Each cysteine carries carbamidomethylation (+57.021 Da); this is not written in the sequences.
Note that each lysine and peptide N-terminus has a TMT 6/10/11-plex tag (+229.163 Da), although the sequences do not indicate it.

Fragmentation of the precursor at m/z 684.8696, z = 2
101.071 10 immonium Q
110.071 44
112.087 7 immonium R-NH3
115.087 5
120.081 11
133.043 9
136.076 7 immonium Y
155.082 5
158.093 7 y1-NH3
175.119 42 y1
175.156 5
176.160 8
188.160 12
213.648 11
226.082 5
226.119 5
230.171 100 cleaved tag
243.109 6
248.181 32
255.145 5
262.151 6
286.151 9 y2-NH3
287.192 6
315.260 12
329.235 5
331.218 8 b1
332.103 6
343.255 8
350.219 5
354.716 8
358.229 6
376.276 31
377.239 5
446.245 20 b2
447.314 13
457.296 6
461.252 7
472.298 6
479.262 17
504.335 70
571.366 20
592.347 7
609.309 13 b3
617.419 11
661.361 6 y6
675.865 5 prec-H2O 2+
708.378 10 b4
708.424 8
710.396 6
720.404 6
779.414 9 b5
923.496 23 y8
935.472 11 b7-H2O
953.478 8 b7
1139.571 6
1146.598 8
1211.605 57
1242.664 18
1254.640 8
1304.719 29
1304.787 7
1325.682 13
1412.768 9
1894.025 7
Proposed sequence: TDYVASSIQR [confident, 99%]
Molecular formula: C56[13C]4H98N15[15N]O20
Monoisotopic mass: 1367.7248 Da
Intensity explained: 33%
Bonds covered: 7 of 9
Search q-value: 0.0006

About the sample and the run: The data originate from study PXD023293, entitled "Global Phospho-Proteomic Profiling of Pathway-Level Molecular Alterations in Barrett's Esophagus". Sample species: Homo sapiens. Sample details: material: esophageal biopsy; multiplexed: Barrett's esophagus, paired adjacent normal and non-Barrett's control biopsies. The digest was prepared with trypsin. Instrument of acquisition: Q Exactive HF-X. Fragment m/z values are singly charged equivalents where a charge could be assigned, and as recorded otherwise.